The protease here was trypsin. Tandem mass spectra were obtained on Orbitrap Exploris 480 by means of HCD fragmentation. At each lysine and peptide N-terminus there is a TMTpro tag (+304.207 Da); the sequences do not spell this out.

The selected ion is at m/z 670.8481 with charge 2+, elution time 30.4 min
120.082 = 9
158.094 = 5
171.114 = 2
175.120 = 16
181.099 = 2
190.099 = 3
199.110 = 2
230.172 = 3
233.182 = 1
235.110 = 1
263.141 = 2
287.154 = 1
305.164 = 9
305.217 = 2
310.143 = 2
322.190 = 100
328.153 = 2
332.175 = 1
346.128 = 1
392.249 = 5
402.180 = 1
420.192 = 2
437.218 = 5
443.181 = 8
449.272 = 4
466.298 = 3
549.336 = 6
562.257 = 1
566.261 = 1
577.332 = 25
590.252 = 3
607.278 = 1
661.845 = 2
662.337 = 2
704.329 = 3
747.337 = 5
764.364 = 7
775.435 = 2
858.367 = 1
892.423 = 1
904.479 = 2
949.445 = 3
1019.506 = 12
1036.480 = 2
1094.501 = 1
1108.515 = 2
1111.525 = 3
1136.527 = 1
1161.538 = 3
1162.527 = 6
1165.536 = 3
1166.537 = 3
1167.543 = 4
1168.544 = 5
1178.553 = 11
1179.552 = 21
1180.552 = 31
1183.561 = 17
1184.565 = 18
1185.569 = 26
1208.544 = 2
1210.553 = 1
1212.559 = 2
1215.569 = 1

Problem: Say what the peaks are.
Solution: 120.082 imm. F; 158.094 y1-NH3; 171.114 int(PT-CO); 175.120 y1; 181.099 int(PT-H2O); 199.110 int(PT); 305.164 y2-NH3; 305.217 intact tag; 310.143 int(PTE-H2O); 322.190 y2; 328.153 int(PTE); 346.128 int(TED); 392.249 b1; 420.192 y3-NH3; 437.218 y3; 443.181 int(PTED); 449.272 b2; 549.336 a3; 566.261 y4; 577.332 b3; 590.252 int(PTEDF); 661.845 parent-H2O^2; 662.337 parent-NH3^2; 747.337 y6-NH3; 764.364 y6; 775.435 b5; 892.423 y7; 904.479 b6; 949.445 y8; 1019.506 b7

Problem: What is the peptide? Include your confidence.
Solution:
* SGQPTEDFR - 99%

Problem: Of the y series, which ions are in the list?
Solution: y1, y2, y3, y4, y6, y7 and y8.